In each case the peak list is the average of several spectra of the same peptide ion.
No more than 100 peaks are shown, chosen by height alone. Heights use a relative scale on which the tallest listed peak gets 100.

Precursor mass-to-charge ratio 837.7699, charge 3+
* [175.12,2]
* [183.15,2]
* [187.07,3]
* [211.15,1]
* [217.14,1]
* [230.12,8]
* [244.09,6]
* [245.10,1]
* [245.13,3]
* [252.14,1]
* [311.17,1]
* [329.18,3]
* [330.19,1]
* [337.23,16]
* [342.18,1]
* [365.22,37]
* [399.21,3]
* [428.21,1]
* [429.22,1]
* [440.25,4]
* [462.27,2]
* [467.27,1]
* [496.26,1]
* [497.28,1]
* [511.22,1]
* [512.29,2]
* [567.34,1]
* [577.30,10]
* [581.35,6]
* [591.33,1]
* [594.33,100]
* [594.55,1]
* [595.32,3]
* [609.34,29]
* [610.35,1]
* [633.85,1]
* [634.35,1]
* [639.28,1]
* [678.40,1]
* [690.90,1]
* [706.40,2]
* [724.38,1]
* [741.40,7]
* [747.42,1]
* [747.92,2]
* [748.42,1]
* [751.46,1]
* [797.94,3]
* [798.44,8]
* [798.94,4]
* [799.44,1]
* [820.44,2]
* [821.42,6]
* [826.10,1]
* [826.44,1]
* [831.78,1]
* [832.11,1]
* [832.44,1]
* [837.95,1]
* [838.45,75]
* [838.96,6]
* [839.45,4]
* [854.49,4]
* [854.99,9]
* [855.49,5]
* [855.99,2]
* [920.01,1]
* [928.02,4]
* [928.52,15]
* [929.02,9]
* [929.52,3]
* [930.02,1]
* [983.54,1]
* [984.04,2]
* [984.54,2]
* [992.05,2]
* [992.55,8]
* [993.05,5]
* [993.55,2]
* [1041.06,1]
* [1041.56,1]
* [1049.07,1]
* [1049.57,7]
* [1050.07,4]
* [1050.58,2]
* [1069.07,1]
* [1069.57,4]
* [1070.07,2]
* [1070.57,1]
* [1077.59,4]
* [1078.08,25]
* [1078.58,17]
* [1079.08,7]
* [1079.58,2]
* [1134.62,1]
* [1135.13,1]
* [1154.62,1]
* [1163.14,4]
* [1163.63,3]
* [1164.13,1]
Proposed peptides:
* GEGLGNQFLTN[Deamidated]IRETEAIGHVVR (90%)
* GEGLGN[Deamidated]QFLTNIRETEAIGHVVR (10%)
Formula: C108H175N33O36
Calculated monoisotopic mass: 2510.2877 Da
Intensity explained: 34%
Cleavages seen: 13 of 22
Protein match: Ribosome-binding ATPase YchF (ychF, P0ABU2)
Protein positions: 83-105
Species: Escherichia coli
Peak identities for the first candidate: y1 at 175.12, b2 at 187.07, b3 at 244.09, b3 iso1 at 245.10, internal-GLGN at 342.18, b6-NH3 at 511.22, y5 at 567.34, y11^2+ at 633.85, y11^2+ iso1 at 634.35, b7-NH3 at 639.28, y13^2+ at 747.92, y13^2+ iso1 at 748.42, y7 at 751.46, y14^2+ at 798.44, y14^2+ iso1 at 798.94, y14^2+ iso2 at 799.44, precursor-H2O^3+ at 831.78, precursor-H2O^3+ iso1 at 832.11, precursor-H2O^3+ iso2 at 832.44, y15^2+ at 854.99, y15^2+ iso1 at 855.49, y15^2+ iso2 at 855.99, y16^2+ at 928.52, y16^2+ iso1 at 929.02, y16^2+ iso2 at 929.52, y16^2+ iso3 at 930.02, y17-H2O^2+ at 983.54, y17-NH3^2+ at 984.04, y17-NH3^2+ iso1 at 984.54, y17^2+ at 992.55, y17^2+ iso1 at 993.05, y17^2+ iso2 at 993.55, y18-NH3^2+ at 1041.06, y18-NH3^2+ iso1 at 1041.56, y18^2+ at 1049.57, y18^2+ iso1 at 1050.07, y18^2+ iso2 at 1050.58, y19-H2O^2+ at 1069.07, y19-NH3^2+ at 1069.57, y19-NH3^2+ iso1 at 1070.07, y19-NH3^2+ iso2 at 1070.57, y19^2+ at 1078.08, y19^2+ iso1 at 1078.58, y19^2+ iso2 at 1079.08, y19^2+ iso3 at 1079.58, y20^2+ at 1134.62, y20^2+ iso1 at 1135.13, y21-NH3^2+ at 1154.62, y21^2+ at 1163.14, y21^2+ iso1 at 1163.63, y21^2+ iso2 at 1164.13

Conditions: Sample: Escherichia coli. Dissociation method: HCD.